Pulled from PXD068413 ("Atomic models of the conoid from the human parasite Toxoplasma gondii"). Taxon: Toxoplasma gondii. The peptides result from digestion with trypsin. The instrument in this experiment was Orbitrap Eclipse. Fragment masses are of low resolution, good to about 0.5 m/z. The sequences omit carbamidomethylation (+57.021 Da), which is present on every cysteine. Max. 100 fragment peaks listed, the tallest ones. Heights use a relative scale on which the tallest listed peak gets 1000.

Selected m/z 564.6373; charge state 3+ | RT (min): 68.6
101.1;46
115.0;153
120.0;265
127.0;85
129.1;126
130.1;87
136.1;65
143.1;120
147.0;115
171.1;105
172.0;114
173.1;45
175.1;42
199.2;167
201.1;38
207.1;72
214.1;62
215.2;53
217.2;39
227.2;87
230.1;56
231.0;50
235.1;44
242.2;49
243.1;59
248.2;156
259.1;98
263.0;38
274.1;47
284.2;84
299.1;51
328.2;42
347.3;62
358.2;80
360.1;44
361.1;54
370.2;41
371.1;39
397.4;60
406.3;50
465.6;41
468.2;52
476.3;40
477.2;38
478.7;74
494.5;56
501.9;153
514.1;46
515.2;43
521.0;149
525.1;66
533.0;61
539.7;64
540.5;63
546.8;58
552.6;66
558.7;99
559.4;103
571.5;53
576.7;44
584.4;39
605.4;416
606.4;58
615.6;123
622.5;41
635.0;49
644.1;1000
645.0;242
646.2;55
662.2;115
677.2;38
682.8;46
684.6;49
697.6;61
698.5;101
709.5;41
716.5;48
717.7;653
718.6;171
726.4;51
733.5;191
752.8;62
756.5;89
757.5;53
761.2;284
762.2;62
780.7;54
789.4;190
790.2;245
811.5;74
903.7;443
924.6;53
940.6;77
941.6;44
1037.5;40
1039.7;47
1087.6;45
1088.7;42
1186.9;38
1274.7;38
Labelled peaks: 115.0 b2+; 120.0 imm F; 129.1 y1-H2O+; 147.0 y1+; 172.0 b3+; 230.1 y2-H2O+; 248.2 y2+; 259.1 b4+; 347.3 y3+; 406.3 b5+; 476.3 y4+; 615.6 y10++; 644.1 y11++; 717.7 y12++; 761.2 y13++; 789.4 y14++
What it could be: {"GGGSFGLLREELEVTK": "98%"}
Elemental formula: C74H122N20O25
Calculated monoisotopic mass: 1690.8890 Da
Backbone bonds with an ion: 9 of 15
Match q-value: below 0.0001
Taxon: Toxoplasma gondii
Precursor neutral mass: 1690.890 Da
Residues whose order the peaks leave open: L7-L12